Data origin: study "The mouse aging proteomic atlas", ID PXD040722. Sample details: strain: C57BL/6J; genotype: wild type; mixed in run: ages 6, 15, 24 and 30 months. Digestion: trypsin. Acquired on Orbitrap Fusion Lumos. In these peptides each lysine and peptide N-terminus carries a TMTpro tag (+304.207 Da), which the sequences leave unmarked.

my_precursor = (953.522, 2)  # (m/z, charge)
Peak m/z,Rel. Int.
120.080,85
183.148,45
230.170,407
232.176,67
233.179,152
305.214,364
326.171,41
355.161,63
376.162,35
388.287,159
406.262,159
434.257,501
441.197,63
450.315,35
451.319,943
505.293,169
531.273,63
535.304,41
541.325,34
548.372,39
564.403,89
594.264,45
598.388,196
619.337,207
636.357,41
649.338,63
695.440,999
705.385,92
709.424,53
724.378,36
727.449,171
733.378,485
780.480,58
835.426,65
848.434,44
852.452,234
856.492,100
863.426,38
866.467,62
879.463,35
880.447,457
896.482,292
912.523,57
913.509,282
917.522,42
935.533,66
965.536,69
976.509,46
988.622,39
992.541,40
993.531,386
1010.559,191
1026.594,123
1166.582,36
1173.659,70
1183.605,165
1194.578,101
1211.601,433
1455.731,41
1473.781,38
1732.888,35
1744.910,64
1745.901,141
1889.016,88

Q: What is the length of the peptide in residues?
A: The peptide is 10 residues long.

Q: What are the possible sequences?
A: EANNFLW[+31.9898]PFK
Confidence: very likely
Other candidates: nothing close

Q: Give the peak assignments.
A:
451.319,y1
598.388,y2
695.440,y3
913.509,y4
1026.594,y5
1173.659,y6
434.257,b1
505.293,b2
619.337,b3
733.378,b4
880.447,b5
993.531,b6
1211.601,b7
1455.731,b9
896.482,y4-NH3
863.426,b5-NH3
976.509,b6-NH3
1194.578,b7-NH3
406.262,a1
705.385,a4
852.452,a5
965.536,a6
1183.605,a7
376.162,int. NNF
120.080,imm(F)
305.214,whole tag

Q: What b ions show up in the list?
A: b1, b2, b3, b4, b5, b6, b7 and b9.

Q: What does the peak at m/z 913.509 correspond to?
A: The peak at m/z 913.509 comes from y4, that is, the last 4 residues (WPFK), charge 1+.